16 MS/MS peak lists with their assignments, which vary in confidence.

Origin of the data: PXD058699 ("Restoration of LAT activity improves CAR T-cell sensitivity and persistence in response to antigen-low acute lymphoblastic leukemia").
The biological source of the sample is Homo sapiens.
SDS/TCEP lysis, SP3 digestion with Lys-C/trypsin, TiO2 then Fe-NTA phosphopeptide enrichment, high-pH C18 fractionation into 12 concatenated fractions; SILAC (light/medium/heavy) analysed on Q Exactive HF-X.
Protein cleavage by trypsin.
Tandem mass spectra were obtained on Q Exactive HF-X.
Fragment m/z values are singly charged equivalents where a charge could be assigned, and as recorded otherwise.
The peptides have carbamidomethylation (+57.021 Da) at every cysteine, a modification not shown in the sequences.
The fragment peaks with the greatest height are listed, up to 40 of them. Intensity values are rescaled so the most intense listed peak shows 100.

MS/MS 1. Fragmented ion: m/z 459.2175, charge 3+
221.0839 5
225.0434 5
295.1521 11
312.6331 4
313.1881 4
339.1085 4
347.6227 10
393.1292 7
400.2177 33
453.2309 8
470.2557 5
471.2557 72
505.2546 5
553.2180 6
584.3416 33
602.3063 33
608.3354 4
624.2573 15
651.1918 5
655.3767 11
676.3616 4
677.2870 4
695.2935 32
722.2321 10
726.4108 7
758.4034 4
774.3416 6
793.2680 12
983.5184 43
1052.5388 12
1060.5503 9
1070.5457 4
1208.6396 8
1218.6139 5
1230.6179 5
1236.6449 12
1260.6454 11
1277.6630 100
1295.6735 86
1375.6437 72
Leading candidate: DVKGALGS[Phospho]LLS[Phospho]R
Conf.: highly likely
Modified residues: phosphorylation on S8 and phosphorylation on S11 | Matched intensity: 29% | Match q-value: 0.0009 | Protein's organism: Homo sapiens
Fragment assignments: 1375.6437 (precursor) | 471.2557 (b5) | 584.3416 (b6) | 400.2177 (b4)

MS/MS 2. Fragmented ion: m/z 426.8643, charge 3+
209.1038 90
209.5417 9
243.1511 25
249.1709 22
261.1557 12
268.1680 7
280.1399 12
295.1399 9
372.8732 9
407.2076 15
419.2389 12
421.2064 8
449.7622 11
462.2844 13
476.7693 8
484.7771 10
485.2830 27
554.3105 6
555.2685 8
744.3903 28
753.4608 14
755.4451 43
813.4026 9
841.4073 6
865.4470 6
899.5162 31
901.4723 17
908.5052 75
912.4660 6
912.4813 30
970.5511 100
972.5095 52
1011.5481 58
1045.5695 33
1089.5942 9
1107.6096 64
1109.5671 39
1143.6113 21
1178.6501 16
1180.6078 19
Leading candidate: AHASLM[Oxidation]S[Phospho]PGRR
Conf.: more likely than not
Next best: AHAS[Phospho]LM[Oxidation]SPGRR [less likely]
Same sequence; the site is what is uncertain.
Protein's organism: Homo sapiens
Fragment assignments, taking the likeliest candidate: 209.1038 (b2) | 972.5095 (y9-H3PO4) | 1109.5671 (y10-H3PO4) | 243.1511 (y4++) | 901.4723 (y8-H3PO4) | 280.1399 (b3) | 554.3105 (y5-H3PO4)

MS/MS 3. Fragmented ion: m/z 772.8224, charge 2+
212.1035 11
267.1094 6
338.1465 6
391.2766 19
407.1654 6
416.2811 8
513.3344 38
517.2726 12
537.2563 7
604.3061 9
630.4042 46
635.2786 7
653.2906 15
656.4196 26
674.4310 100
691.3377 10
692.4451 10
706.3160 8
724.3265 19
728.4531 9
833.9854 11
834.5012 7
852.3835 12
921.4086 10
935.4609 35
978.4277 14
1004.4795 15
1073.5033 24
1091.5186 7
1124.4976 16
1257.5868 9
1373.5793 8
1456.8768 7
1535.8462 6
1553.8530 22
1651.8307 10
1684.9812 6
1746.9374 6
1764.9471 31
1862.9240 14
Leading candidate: NGPSSS[Phospho]PFSSPASSR
Conf.: highly likely
Modified residues: phosphorylation on S6 | Matched intensity: 16% | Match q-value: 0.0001
Fragment assignments: 935.4609 (y9) | 1004.4795 (y10-H3PO4) | 517.2726 (y5) | 691.3377 (y7) | 604.3061 (y6) | 1373.5793 (y13) | 1091.5186 (y11-H3PO4) | 338.1465 (b4-H2O)

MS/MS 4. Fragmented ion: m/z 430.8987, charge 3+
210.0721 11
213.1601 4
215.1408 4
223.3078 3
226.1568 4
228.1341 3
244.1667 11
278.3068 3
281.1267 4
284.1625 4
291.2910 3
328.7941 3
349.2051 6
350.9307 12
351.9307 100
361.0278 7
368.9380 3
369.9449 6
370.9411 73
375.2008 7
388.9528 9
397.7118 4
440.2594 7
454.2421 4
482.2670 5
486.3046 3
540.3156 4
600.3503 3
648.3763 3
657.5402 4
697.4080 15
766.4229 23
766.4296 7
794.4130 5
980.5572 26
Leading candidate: LVTIS[Phospho]PNNKPK
Conf.: almost certain
Modified residues: phosphorylation on S5 | Matched intensity: 28% | Protein's organism: Homo sapiens
Fragment assignments: 980.5572 (y9-H3PO4) | 766.4229 (y7-H3PO4) | 697.4080 (y6) | 244.1667 (y2) | 440.2594 (y8-H3PO4++) | 349.2051 (y6++) | 213.1601 (b2) | 454.2421 (internal PNNK) | 226.1568 (y2-H2O) | 540.3156 (y10-H3PO4++) | 486.3046 (y4) | 600.3503 (y5)

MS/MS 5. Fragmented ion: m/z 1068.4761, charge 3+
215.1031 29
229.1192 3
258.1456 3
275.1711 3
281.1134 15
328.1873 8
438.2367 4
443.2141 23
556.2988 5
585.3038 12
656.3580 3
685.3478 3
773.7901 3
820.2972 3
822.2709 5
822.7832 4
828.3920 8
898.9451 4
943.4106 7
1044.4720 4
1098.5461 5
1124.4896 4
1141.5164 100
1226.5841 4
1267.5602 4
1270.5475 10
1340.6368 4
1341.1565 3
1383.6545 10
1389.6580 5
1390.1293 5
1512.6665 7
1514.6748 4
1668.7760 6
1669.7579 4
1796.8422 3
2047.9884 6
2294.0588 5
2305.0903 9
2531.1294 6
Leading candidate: DVLDIEQFS[Phospho]T[Phospho]VKGVELEPTDQDFYQK
Conf.: almost certain
Modified residues: phosphorylation on S9 and phosphorylation on T10 | Matched intensity: 72% | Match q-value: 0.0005 | Protein's organism: Homo sapiens
Fragment assignments: 1141.5164 (y9) | 215.1031 (b2) | 443.2141 (b4) | 585.3038 (y4) | 1383.6545 (y11) | 1270.5475 (y10) | 828.3920 (y6) | 328.1873 (b3) | 1512.6665 (y12) | 943.4106 (y7) | 1668.7760 (y14) | 556.2988 (b5) | 1124.4896 (y9-NH3) | 438.2367 (y3) | 1044.4720 (y8) | 898.9451 (y15++) | 685.3478 (b6) | 229.1192 (internal LD) | 275.1711 (y2) | 1796.8422 (y15) | 258.1456 (y2-NH3)

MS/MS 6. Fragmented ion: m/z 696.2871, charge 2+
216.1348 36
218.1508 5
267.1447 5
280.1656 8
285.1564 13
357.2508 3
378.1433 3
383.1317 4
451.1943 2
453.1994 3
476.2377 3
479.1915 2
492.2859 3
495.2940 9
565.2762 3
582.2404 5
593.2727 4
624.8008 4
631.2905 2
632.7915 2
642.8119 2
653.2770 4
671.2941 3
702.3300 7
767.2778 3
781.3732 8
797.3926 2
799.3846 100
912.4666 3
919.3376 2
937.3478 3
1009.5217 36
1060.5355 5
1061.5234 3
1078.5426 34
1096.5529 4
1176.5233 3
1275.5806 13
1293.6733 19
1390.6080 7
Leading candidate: [Gln->pyro-Glu]-QETHCQST[Phospho]PLK
Conf.: about even
Next best: [Gln->pyro-Glu]-QETHCQS[Phospho]TPLK [less likely]
Same sequence; the site is what is uncertain.
Protein's organism: Homo sapiens
Fragment assignments, taking the likeliest candidate: 937.3478 (b8-H3PO4) | 767.2778 (b6) | 357.2508 (y3) | 479.1915 (b4) | 451.1943 (a4)

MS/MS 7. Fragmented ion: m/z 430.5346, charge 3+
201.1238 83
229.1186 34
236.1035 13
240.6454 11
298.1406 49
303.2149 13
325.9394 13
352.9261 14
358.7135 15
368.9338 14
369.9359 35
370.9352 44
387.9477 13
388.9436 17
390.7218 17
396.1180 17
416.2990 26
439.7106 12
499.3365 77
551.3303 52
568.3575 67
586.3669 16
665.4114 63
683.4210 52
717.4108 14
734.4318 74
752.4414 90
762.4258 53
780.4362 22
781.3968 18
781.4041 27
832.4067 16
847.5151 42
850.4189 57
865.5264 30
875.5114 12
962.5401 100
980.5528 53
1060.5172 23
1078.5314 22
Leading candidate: IDIS[Phospho]PST[Phospho]LRK
Conf.: highly likely
Next best: IDIS[Phospho]PS[Phospho]TLRK [less likely]
Same sequence; the site is what is uncertain.
Modified residues: phosphorylation on S4 and phosphorylation on T7 | Matched intensity: 29% | Protein's organism: Homo sapiens
Fragment assignments, taking the likeliest candidate: 201.1238 (a2) | 499.3365 (y4-H3PO4) | 850.4189 (y7-H3PO4) | 683.4210 (y6-H3PO4) | 229.1186 (b2) | 416.2990 (y3) | 1078.5314 (y9-H3PO4) | 781.3968 (y6) | 396.1180 (internal DIS[Phospho]) | 586.3669 (y5-H3PO4) | 303.2149 (y2)

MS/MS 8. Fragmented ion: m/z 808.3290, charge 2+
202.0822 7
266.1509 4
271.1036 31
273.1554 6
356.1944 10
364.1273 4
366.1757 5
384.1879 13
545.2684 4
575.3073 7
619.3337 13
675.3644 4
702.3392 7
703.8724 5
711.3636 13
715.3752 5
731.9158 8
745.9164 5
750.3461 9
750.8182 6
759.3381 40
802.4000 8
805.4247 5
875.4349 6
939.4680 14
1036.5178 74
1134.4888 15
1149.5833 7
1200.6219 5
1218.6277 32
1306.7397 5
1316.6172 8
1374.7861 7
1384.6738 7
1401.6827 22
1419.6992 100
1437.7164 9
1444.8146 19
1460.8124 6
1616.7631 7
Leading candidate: SNS[Phospho]LPHSAVSNAGS[Phospho]K
Conf.: highly likely
Next best: S[Phospho]NSLPHSAVSNAGS[Phospho]K [less likely]
Same sequence; the site is what is uncertain.
Modified residues: phosphorylation on S3 and phosphorylation on S14 | Matched intensity: 43% | Protein's organism: Homo sapiens
Fragment assignments, taking the likeliest candidate: 1036.5178 (y11-H3PO4) | 759.3381 (precursor-H3PO4++) | 271.1036 (b3-H3PO4) | 1134.4888 (y11) | 939.4680 (y10-H3PO4) | 384.1879 (b4-H3PO4) | 802.4000 (y9-H3PO4) | 1316.6172 (y13-H3PO4) | 575.3073 (y12-H3PO4++) | 1149.5833 (y12-H3PO4) | 202.0822 (b2) | 875.4349 (b9-H3PO4) | 273.1554 (y3-H3PO4) | 715.3752 (y8-H3PO4) | 545.2684 (y6-H3PO4)

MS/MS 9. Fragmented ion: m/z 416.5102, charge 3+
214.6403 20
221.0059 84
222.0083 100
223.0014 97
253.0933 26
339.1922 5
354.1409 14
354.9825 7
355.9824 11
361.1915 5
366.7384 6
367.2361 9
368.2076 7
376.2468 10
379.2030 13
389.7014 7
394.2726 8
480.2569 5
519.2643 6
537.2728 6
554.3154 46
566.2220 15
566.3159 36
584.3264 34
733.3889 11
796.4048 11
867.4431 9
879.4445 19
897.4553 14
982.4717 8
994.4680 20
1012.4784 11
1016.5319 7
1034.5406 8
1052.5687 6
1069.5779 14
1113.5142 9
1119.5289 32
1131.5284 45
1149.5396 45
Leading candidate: HDTPDSS[Phospho]PRR
Conf.: highly likely
Next best: HDTPDS[Phospho]SPRR [less likely]
Same sequence; the site is what is uncertain.
Modified residues: phosphorylation on S7 | Matched intensity: 17% | Protein's organism: Homo sapiens
Fragment assignments, taking the likeliest candidate: 584.3264 (y5-H3PO4) | 253.0933 (b2) | 214.6403 (y3++) | 566.2220 (b5) | 897.4553 (y8-H3PO4) | 354.1409 (b3) | 1012.4784 (y9-H3PO4) | 796.4048 (y7-H3PO4)

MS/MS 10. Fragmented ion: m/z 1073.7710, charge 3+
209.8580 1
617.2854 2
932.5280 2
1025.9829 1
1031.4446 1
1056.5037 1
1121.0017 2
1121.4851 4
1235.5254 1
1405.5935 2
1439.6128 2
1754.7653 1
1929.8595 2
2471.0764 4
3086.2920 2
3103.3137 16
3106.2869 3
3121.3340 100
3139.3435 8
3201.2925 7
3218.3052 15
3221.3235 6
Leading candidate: SRS[Phospho]HSDNDRPNCSWNTQYSSAYYTSR
Conf.: less likely
Next best: S[Phospho]RSHSDNDRPNCSWNTQYSSAYYTSR [less likely]; SRSHS[Phospho]DNDRPNCSWNTQYSSAYYTSR [less likely]
Same sequence; the site is what is uncertain.
Fragment assignments, taking the likeliest candidate: 1121.0017 (y18++) | 1439.6128 (y24-H3PO4++) | 1235.5254 (y20++)

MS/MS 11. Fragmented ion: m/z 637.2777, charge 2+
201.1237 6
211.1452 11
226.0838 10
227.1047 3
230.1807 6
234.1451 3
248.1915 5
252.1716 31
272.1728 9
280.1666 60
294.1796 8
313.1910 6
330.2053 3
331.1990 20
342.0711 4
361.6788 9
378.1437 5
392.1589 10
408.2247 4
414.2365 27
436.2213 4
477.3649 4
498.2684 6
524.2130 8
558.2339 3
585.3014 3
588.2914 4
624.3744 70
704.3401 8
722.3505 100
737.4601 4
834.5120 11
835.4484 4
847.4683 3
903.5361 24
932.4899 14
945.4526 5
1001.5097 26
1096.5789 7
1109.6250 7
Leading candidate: SSS[Phospho]PIPLT[Phospho]PSK
Conf.: more likely than not
Next best: SS[Phospho]SPIPLT[Phospho]PSK [less likely]; S[Phospho]SSPIPLT[Phospho]PSK [less likely]
Same sequence; the site is what is uncertain.
Protein's organism: Homo sapiens
Fragment assignments, taking the likeliest candidate: 722.3505 (y6) | 624.3744 (y6-H3PO4) | 414.2365 (y4-H3PO4) | 1001.5097 (y9-H3PO4) | 331.1990 (y3) | 932.4899 (y8) | 211.1452 (internal PI) | 834.5120 (y8-H3PO4) | 392.1589 (internal PLT[Phospho]) | 361.6788 (y6++) | 704.3401 (y6-H2O) | 313.1910 (y3-H2O) | 378.1437 (internal S[Phospho]PI) | 342.0711 (b3) | 737.4601 (y7-H3PO4) | 588.2914 (precursor-H3PO4++) | 234.1451 (y2)

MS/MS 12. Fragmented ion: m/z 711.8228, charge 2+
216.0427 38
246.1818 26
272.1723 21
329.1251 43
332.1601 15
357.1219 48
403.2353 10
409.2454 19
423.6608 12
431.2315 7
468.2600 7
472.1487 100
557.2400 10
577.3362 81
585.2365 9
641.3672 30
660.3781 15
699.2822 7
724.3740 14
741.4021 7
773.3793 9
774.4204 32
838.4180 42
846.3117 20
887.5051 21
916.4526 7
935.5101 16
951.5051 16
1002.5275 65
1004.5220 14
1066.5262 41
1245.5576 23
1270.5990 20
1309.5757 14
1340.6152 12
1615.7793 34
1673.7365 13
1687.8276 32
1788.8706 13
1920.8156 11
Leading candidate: LY[Phospho]DLNM[Oxidation]PAYVK
Conf.: almost certain
Modified residues: phosphorylation on Y2 and oxidation on M6 | Matched intensity: 71% | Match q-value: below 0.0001 | Protein's organism: Homo sapiens
Fragment assignments: 472.1487 (b3) | 577.3362 (y5) | 1002.5275 (y9-CH4SO) | 357.1219 (b2) | 329.1251 (a2) | 838.4180 (y7) | 1066.5262 (y9) | 216.0427 (imm. Y(ph)) | 774.4204 (y7-CH4SO) | 246.1818 (y2) | 1245.5576 (y10-CH4SO) | 887.5051 (y8-CH4SO) | 846.3117 (b6) | 409.2454 (y3) | 951.5051 (y8) | 332.1601 (internal PAY) | 660.3781 (y6-CH4SO) | 724.3740 (y6) | 557.2400 (a4) | 585.2365 (b4) | 699.2822 (b5) | 431.2315 (internal PAYV)

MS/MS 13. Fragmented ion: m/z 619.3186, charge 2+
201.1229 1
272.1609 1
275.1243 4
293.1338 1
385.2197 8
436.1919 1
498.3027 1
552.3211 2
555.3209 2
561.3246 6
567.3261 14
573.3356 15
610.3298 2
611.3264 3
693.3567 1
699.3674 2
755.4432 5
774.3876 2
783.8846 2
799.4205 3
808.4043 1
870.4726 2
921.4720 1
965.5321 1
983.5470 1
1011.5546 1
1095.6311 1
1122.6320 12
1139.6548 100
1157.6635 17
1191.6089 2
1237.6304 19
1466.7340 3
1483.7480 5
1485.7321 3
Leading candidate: RIDIS[Phospho]PSTLR
Conf.: almost certain
Modified residues: phosphorylation on S5 | Matched intensity: 28% | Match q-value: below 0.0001 | Protein's organism: Homo sapiens
Fragment assignments: 1237.6304 (precursor) | 573.3356 (y5) | 567.3261 (b5-H3PO4) | 385.2197 (b3) | 755.4432 (y7-H3PO4) | 555.3209 (y5-H2O) | 870.4726 (y8-H3PO4) | 498.3027 (b4) | 965.5321 (b9-H3PO4) | 983.5470 (y9-H3PO4)

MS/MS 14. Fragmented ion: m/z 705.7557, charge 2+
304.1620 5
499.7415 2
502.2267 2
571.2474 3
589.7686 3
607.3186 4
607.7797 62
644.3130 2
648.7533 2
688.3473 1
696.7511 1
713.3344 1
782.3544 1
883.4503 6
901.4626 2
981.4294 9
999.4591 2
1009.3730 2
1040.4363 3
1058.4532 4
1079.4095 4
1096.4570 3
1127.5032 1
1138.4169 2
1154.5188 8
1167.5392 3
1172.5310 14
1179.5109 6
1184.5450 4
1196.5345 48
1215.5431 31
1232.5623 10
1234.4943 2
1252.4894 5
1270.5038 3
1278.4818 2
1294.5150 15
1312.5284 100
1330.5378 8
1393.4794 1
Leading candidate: SEDRRS[Phospho]S[Phospho]EER
Conf.: highly likely
Modified residues: phosphorylation on S6 and phosphorylation on S7 | Matched intensity: 8% | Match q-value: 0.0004 | Protein's organism: Homo sapiens
Fragment assignments: 981.4294 (y7-H3PO4) | 304.1620 (y2) | 1079.4095 (y7) | 1096.4570 (y8-H3PO4) | 1009.3730 (b8-H3PO4) | 1138.4169 (b9-H3PO4) | 502.2267 (y4-H3PO4) | 644.3130 (b5) | 713.3344 (b6-H3PO4) | 696.7511 (precursor-H2O++)

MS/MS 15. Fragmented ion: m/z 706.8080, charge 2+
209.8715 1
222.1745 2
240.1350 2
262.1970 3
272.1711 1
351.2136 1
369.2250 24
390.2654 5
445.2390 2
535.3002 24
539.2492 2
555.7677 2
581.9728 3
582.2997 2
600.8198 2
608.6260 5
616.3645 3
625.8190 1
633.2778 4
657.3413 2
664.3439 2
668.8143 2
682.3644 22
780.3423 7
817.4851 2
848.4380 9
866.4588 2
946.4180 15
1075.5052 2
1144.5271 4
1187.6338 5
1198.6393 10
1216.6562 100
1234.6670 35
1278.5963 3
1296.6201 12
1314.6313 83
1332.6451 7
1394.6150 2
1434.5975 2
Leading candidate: GLSGQRT[Phospho]PS[Phospho]PPR
Conf.: more likely than not
Next best: GLS[Phospho]GQRTPS[Phospho]PPR [less likely]
Same sequence; the site is what is uncertain.
Protein's organism: Homo sapiens
Fragment assignments, taking the likeliest candidate: 369.2250 (y3) | 535.3002 (y5-H3PO4) | 682.3644 (b7-H3PO4) | 946.4180 (b9-H3PO4) | 780.3423 (b7) | 633.2778 (y5) | 1144.5271 (y10-H3PO4) | 240.1350 (b3-H2O) | 582.2997 (b6-NH3) | 272.1711 (y2) | 351.2136 (y3-H2O)

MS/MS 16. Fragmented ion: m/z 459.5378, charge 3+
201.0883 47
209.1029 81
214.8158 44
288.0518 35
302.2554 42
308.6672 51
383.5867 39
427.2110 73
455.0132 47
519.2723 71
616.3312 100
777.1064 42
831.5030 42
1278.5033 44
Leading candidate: AHTFS[Phospho]HPPSSTK
Conf.: about even
Next best: AHT[Phospho]FSHPPSSTK [less likely]
Same sequence; the site is what is uncertain.
Protein's organism: Homo sapiens
Fragment assignments, taking the likeliest candidate: 616.3312 (y6) | 209.1029 (b2) | 519.2723 (y5) | 308.6672 (y6++)